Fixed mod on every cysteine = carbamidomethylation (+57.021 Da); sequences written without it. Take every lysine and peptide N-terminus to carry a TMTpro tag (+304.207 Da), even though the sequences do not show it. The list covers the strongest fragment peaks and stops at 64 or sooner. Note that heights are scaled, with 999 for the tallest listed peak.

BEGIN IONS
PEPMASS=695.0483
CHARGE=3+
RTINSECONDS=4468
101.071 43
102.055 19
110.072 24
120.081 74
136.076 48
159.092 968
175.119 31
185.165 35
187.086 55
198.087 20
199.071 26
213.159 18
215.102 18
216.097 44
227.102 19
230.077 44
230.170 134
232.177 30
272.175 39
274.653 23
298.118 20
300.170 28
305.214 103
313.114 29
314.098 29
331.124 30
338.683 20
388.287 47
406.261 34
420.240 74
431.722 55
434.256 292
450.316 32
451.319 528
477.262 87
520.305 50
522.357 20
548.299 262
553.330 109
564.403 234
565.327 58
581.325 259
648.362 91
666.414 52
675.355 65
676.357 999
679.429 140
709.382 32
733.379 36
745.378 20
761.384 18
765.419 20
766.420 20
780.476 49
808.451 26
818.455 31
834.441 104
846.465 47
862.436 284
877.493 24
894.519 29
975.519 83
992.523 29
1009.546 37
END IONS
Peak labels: y1 (451.319) | y2 (564.403) | y3 (679.429) | y4 (780.476) | y5 (894.519) | y6 (1009.546) | b1 (420.240) | b2 (477.262) | b3 (548.299) | b4 (676.357) | b5 (862.436) | b6 (975.519) | y5-NH3 (877.493) | y6-NH3 (992.523) | a3 (520.305) | a4 (648.362) | a5 (834.441) | internal-LV-CO (185.165) | internal-NT-H2O (198.087) | internal-LV (213.159) | internal-VD (215.102) | internal-NT (216.097) | internal-DN (230.077) | internal-WL-CO (272.175) | internal-WL (300.170) | internal-DNT-H2O (313.114) | internal-DNT (331.124) | Q immonium (101.071) | W immonium (159.092) | cleaved tag (305.214)
Top candidate: DGAQWLVDNTDIK
Match probability: 99%
Modified residues: only the fixed ones
Theoretical neutral mass: 2082.1243 Da
Precursor mass error: -0.6 ppm
Intensity explained: 71%
Observed mass: 2082.123 Da
Residues whose order the peaks leave open: none

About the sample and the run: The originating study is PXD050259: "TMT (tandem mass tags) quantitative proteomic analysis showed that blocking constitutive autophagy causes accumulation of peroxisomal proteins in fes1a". This sample is of Arabidopsis thaliana origin. Conditions of this sample: material: seedlings; medium: MS solid medium. The proteins were cleaved with trypsin. Fragment spectra were generated by HCD and measured on Q Exactive HF.